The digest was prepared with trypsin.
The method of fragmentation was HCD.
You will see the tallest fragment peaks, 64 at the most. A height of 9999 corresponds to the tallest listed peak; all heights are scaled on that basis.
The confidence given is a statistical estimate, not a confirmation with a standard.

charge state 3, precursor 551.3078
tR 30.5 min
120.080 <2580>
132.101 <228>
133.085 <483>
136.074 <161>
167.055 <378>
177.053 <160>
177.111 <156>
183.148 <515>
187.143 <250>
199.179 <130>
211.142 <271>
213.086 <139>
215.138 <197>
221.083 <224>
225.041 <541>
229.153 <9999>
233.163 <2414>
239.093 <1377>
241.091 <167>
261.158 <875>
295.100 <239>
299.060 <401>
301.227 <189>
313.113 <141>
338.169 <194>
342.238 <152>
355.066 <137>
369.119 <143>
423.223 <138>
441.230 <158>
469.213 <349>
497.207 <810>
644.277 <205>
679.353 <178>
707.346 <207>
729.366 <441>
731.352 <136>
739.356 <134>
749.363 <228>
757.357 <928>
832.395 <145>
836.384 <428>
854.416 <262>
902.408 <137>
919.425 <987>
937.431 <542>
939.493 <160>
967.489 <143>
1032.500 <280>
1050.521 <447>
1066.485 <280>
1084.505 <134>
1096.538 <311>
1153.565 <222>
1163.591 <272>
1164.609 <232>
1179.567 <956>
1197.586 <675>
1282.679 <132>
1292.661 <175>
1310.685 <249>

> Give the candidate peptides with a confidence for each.
1. LFSTGNHPIETLLPL: 99%

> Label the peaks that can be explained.
120.080 (immonium F); 132.101 (y1); 187.143 (internal TL-CO); 211.142 (y2-H2O); 215.138 (internal TL); 229.153 (y2); 233.163 (a2); 261.158 (b2); 342.238 (y3); 441.230 (internal PIET); 729.366 (a7); 739.356 (b7-H2O); 757.357 (b7); 854.416 (b8); 967.489 (b9); 1096.538 (b10); 1179.567 (b11-H2O); 1197.586 (b11); 1282.679 (a12); 1292.661 (b12-H2O); 1310.685 (b12)

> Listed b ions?
b2, b7, b8, b9, b10, b11 and b12.

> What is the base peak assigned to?
The identity of the m/z 229.153 peak is y2: the last 2 residues (PL), charge 1+.

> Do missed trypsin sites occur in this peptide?
Missed sites: 0.

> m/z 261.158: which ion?
m/z 261.158 is assigned as b2, that is, the first 2 residues (LF), charge 1+.